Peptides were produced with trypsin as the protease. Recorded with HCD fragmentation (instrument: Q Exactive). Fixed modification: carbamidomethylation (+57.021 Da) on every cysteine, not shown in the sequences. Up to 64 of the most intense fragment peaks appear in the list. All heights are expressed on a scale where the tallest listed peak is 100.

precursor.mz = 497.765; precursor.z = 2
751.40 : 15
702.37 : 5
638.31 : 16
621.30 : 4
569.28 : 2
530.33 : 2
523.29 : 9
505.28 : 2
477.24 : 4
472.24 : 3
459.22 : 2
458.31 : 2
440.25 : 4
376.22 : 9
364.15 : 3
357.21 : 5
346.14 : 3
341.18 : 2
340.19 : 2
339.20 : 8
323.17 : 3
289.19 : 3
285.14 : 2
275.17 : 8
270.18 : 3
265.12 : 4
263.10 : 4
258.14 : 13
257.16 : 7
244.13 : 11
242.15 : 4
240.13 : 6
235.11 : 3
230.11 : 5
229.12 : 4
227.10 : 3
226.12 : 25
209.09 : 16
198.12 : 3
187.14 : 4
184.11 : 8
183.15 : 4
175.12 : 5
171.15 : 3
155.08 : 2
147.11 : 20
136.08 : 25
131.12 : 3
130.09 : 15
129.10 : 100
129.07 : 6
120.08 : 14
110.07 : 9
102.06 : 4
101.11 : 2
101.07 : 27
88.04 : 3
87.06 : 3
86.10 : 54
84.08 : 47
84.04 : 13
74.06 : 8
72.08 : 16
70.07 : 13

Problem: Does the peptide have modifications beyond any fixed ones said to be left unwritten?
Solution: Modifications to report: none.

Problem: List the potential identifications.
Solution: {"DKLDFTQK": "confident, 99%"}

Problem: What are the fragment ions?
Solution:
immonium T: 74.06
immonium Q-NH3: 84.04
immonium K-NH3: 84.08
immonium L/I: 86.10
a1+: 88.04
immonium Q: 101.07
immonium K: 101.11
immonium F: 120.08
y1-H2O+: 129.10
y1-NH3+: 130.09
y1+: 147.11
b2-H2O+: 226.12
b2-NH3+: 227.10
b2+: 244.13
y2-H2O+: 257.16
y2-NH3+: 258.14
y2+: 275.17
b3-H2O+: 339.20
b3-NH3+: 340.19
DFT-H2O internal: 346.14
b3+: 357.21
DFT internal: 364.15
y3+: 376.22
y7++: 440.25
b4+: 472.24
LDFT internal: 477.24
y4-H2O+: 505.28
y4+: 523.29
y5+: 638.31
y6+: 751.40